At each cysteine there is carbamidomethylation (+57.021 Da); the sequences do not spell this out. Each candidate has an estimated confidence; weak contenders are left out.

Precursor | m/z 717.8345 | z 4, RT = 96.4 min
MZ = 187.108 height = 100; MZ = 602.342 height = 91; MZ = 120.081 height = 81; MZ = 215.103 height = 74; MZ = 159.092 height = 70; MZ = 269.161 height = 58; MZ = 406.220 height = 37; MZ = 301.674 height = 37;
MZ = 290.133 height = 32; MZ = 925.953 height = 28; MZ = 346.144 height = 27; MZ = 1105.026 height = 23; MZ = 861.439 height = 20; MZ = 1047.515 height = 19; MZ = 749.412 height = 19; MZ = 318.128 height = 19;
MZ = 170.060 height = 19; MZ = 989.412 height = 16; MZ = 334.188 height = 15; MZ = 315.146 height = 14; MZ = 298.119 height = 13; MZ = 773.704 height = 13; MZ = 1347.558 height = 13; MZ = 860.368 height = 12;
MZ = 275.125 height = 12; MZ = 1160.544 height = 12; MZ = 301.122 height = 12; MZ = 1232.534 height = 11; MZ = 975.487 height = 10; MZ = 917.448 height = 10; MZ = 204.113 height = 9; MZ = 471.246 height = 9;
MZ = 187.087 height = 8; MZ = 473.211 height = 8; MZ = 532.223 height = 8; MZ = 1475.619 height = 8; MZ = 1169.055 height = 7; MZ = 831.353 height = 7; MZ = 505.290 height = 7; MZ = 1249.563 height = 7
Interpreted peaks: y2+ +HL 269.161; y3+ +H 406.220; y4+ +V 505.290; y5+ +P 602.342; y5++ 301.674; y6+ +F 749.412; y14++ 861.439; y15++ +E 925.953; y16++ +V 975.487; y18++ +GS 1047.515; y19++ +D 1105.026; y20++ +Q 1169.055; b2+ +DV 215.103; b3+ +M 346.144; b4+ +W 532.223; y15-NH3++ 917.448; y20-NH3++ 1160.544; a2+ 187.108; HH internal 275.125; MW-CO internal 290.133; WQ internal 315.146; MW internal 318.128; PVH internal 334.188; PVHH internal 471.246; RSND internal 473.211; F immonium 120.081; W immonium 159.092
Possible peptides: {"DVMWQDGSVECNIRSNDLFPVHHL": 0.99}
Formula: C124H186N36O39S2
Mass error: -1.1 ppm
Backbone bonds with an ion: 13 of 23
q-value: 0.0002
Stretches of unproven order: D1-V2, G7-S8, C11-L18, H23-L24

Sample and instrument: Digest: Asp-N. For these measurements the instrument was Orbitrap Exploris 480 and fragmentation was done by HCD.